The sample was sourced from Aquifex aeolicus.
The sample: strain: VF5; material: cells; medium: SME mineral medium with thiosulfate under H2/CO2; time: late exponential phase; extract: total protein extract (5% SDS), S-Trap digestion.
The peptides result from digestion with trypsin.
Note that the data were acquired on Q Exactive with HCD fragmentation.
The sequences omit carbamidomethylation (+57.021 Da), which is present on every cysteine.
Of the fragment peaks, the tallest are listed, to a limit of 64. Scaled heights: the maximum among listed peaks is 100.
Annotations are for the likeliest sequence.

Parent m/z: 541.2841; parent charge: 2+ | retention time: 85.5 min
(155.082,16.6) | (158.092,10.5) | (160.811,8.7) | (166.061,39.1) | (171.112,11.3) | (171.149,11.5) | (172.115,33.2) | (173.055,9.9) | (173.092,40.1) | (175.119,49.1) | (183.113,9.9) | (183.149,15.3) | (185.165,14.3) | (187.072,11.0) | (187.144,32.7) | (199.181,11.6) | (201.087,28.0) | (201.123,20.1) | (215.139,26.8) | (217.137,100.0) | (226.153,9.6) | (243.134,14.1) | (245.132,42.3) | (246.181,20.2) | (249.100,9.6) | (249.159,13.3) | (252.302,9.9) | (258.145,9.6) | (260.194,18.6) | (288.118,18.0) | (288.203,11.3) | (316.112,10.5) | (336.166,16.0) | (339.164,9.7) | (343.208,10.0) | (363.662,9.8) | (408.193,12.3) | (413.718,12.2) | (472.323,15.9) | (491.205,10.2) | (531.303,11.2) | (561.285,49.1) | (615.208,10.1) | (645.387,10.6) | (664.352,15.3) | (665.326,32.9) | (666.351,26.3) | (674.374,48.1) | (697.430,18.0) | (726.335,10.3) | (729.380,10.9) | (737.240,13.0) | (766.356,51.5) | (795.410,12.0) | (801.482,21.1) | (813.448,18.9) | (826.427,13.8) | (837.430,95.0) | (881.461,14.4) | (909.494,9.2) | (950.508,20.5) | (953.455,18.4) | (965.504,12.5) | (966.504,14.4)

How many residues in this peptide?
A total of 9 residues.

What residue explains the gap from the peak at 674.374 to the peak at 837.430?
They sit 163.056 apart, and that matches tyrosine (Y) (residue mass 163.063).

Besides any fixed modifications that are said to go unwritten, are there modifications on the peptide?
None to report.

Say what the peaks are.
217.137 a_2+
245.132 b_2+
246.181 y_2+
316.112 internal GEE
408.193 b_3+
561.285 y_5+
674.374 y_6+
837.430 y_7+
950.508 y_8+

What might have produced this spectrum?
MLYLGEEVK, probability 99%

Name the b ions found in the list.
b2 and b3.

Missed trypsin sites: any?
Zero.

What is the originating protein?
biotin--[biotin carboxyl-carrier protein] ligase (birA, O66837), residues 184 to 192.